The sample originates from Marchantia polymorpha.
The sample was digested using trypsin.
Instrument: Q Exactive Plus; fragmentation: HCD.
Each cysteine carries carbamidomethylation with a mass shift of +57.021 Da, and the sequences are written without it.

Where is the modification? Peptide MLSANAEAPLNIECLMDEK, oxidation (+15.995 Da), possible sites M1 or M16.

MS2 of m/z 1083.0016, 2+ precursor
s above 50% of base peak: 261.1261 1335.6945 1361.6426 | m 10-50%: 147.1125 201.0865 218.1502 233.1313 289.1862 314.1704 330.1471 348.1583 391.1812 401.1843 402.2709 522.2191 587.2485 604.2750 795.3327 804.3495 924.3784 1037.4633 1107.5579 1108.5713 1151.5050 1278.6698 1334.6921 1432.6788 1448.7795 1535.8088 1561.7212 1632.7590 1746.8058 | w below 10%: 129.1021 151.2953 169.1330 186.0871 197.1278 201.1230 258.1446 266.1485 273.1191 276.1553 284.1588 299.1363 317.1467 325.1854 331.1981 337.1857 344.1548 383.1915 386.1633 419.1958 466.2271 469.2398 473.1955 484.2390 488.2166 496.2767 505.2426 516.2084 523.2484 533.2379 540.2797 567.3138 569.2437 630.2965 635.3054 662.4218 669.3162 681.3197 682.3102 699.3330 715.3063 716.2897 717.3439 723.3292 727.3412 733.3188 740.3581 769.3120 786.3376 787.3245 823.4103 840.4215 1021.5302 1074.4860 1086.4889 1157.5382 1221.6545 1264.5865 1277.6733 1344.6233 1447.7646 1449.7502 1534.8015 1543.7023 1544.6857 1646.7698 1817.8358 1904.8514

A fit to b2 at 261.1261, y11 at 1361.6426 and y12 at 1432.6788 is obtained with M1 and not with M16. The site is M1: M[Oxidation]LSANAEAPLNIECLMDEK.

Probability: 99%
Peak identities: y1-H2O = 129.1021, y1 = 147.1125, int(AN) = 186.0871, b2-CH4SO = 197.1278, int(LS) = 201.1230, a2 = 233.1313, y2-H2O = 258.1446, b2 = 261.1261, int(SAN) = 273.1191, y2 = 276.1553, b3-CH4SO = 284.1588, int(PLN) = 325.1854, b3-H2O = 330.1471, int(SANA) = 344.1548, b3 = 348.1583, int(ANAE) = 386.1633, y3 = 391.1812, b4-H2O = 401.1843, b4 = 419.1958, b5-CH4SO = 469.2398, a5 = 505.2426, b5-NH3 = 516.2084, y4 = 522.2191, b5 = 533.2379, b6-CH4SO = 540.2797, int(PLNIE) = 567.3138, b6-NH3 = 587.2485, b6 = 604.2750, y5 = 635.3054, b7-CH4SO = 669.3162, y11++ = 681.3197, b7-H2O = 715.3063, b7-NH3 = 716.2897, int(PLNIEC) = 727.3412, b7 = 733.3188, b8-CH4SO = 740.3581, b8-H2O = 786.3376, b8-NH3 = 787.3245, y6 = 795.3327, b8 = 804.3495, y7 = 924.3784, y8 = 1037.4633, parent-NH3++ = 1074.4860, y9 = 1151.5050, y10 = 1264.5865, y11-NH3 = 1344.6233, y11 = 1361.6426, y12 = 1432.6788, y13-H2O = 1543.7023, y13-NH3 = 1544.6857, y13 = 1561.7212, y14 = 1632.7590, y15 = 1746.8058, y16 = 1817.8358
Apparently also in the isolation window: AEISTQSIGGLSENDFILAAK [z=2] - b2 = 201.0865, y2 = 218.1502, y3 = 289.1862, b3 = 314.1704, y4 = 402.2709, y6 = 662.4218, b7 = 717.3439, y12 = 1277.6733, y13 = 1334.6921, y15 = 1534.8015